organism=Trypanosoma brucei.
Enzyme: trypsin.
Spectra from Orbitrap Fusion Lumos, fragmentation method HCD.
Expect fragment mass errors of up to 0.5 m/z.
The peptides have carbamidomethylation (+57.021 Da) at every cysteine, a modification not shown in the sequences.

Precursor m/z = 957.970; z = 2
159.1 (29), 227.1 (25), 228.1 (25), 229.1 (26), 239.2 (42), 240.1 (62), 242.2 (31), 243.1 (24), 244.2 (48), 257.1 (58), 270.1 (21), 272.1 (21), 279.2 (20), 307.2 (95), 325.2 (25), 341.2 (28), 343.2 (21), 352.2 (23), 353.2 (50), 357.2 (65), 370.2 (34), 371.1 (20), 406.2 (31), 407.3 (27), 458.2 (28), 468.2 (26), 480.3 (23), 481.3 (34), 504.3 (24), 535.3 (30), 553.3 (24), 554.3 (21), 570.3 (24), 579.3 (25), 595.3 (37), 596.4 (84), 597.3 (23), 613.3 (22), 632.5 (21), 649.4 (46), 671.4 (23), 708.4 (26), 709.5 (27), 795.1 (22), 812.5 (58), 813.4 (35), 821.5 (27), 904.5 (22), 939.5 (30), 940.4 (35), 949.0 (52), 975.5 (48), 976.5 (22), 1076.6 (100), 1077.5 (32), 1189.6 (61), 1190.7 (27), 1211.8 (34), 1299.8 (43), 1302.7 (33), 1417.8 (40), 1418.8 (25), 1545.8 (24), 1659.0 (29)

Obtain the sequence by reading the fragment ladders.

Precursor (2+) at m/z 957.970: neutral mass 1913.925 Da.

y series read C-terminus first; origin at water plus a proton (19.018):
y2 307.2: +288.2 = a gap (could be C(+57.02) + K/Q, in either order)
y3 406.2: +99.0 = V
y4 535.3: +129.1 = E
y5 649.4: +114.1 = N
y6 812.5: +163.1 = Y
y7 975.5: +163.0 = Y
y8 1076.6: +101.1 = T
y9 1189.6: +113.0 = L/I
y10 1302.7: +113.1 = L/I
y11 1417.8: +115.1 = D
y12 1545.8: +128.0 = K/Q
y13 1659.0: +113.2 = L/I
Delta mass, final y ion to intact peptide (MH+): 255.9 = tentatively K/Q + K/Q

b ladder (N-terminus first), start = proton (1.007):
b2 257.1: +256.1 = tentatively K/Q + K/Q
b3 370.2: +113.1 = L/I
b5 613.3: +243.1 = a gap (could be D + K/Q, or E + N, or G + W, or R + S, in either order)

Combined: <256.1>L(K/Q)DLLTYYNEV<288.2>. These steps give only the mass of each gap. Each L may be isoleucine.

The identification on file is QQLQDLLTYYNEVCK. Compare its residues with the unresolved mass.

The gap of 256.1 is QQ, calculated 256.117.
The gap of 288.2 is C(+57.02)K, calculated 288.126.
Whole peptide: calculated 1913.919 Da, measured 1913.925.

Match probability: 0.99
Annotated peaks: 307.2 y2, 406.2 y3, 535.3 y4, 649.4 y5, 812.5 y6, 975.5 y7, 1076.6 y8, 1189.6 y9, 1302.7 y10, 1417.8 y11, 1545.8 y12, 1659.0 y13, 257.1 b2, 370.2 b3, 613.3 b5, 239.2 b2-18, 240.1 b2-17, 352.2 b3-18, 353.2 b3-17, 480.3 b4-18, 481.3 b4-17, 596.4 b5-17, 708.4 b6-18, 821.5 b7-18, 229.1 a2, 595.3 b5-18 or y9^2, 709.5 b6-17 or y11^2, 949.0 precursor-18^2, 597.3 b5-17 isotope, 813.4 y6 isotope, 976.5 y7 isotope, 1077.5 y8 isotope, 1190.7 y9 isotope, 1418.8 y11 isotope